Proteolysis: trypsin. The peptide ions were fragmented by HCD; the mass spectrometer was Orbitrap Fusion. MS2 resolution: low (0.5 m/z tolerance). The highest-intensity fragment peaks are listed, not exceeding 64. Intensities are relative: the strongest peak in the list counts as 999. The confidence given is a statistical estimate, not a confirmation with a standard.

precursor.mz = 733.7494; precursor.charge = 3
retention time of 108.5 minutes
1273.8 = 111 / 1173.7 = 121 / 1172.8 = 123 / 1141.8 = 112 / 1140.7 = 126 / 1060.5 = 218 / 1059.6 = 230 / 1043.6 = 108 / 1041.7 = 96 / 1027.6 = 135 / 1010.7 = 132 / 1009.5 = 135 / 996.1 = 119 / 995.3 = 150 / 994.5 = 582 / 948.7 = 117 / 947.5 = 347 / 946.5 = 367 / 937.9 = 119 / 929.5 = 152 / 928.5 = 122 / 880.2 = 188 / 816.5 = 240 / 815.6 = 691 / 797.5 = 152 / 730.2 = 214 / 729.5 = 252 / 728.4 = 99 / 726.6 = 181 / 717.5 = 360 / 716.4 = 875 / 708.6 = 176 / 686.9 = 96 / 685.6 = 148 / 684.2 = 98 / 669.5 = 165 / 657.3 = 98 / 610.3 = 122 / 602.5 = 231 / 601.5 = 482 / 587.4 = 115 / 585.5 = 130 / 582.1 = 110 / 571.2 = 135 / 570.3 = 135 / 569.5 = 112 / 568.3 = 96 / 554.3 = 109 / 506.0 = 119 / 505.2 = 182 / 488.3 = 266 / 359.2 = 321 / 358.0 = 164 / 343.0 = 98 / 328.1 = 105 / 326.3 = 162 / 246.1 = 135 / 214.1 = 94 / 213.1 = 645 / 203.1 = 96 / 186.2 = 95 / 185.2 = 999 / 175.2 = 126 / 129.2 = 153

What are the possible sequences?
LVLDEVEKTLLMVDLEIAR (99%)

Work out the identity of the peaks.
175.2 [y1], 185.2 [a2], 213.1 [b2], 246.1 [y2], 326.3 [b3], 359.2 [y3], 488.3 [y4], 570.3 [b5], 601.5 [y5], 602.5 [y5 M+1], 669.5 [b6], 716.4 [y6], 717.5 [y6 M+1], 797.5 [y7-H2O], 815.6 [y7 or y14(2+)], 880.2 [y15(2+)], 928.5 [y8-H2O or y16-H2O(2+)], 929.5 [y8-NH3], 937.9 [y16(2+)], 946.5 [y8], 994.5 [y17(2+)], 1027.6 [b9], 1043.6 [y18(2+)], 1059.6 [y9], 1140.7 [b10], 1141.8 [b10 M+1], 1172.8 [y10], 1273.8 [y11]

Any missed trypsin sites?
1 (after K8).

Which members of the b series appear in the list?
b2, b3, b5, b6, b9 and b10.

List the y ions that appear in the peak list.
y1, y2, y3, y4, y5, y6, y8, y9, y10, y11, y15, y16, y17 and y18.